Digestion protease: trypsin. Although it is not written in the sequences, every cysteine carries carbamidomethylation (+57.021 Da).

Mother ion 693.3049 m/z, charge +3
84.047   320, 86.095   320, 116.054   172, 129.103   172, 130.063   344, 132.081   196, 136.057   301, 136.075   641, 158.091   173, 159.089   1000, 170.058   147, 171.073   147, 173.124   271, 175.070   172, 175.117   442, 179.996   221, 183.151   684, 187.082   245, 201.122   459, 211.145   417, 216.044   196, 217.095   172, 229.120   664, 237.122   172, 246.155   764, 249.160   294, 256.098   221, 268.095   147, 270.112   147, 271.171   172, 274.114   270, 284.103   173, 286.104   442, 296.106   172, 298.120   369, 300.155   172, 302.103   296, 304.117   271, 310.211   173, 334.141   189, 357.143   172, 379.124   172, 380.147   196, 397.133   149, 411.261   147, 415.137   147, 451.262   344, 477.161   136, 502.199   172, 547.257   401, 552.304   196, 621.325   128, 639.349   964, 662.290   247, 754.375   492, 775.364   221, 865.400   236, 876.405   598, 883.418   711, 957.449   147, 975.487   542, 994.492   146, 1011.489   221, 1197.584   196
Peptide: VEASDTYDWQEDSTYIR
How sure: 0.99
PTMs: none | Calculated monoisotopic mass: 2076.8912 Da | Precursor error: +0.8 ppm | Cleavages seen: 11 of 16 | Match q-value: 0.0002 | Measured neutral mass: 2076.893 Da | Order not fixed by the main ion series: V1-E2, S4-D5, T6-D8, Y15-I16
Identified fragments:
84.05 immonium E-18
86.10 immonium L/I
136.08 immonium Y
158.09 y1-17
159.09 immonium W
175.12 y1
201.12 a2
229.12 b2
271.17 y2-17
286.10 int(SDT-18)
300.16 b3
304.12 int(SDT)
380.15 int(DTY)
451.26 y3
502.20 b5
552.30 y4
621.33 y5-18
639.35 y5
754.38 y6
865.40 y7-18
883.42 y7
1011.49 y8
1197.58 y9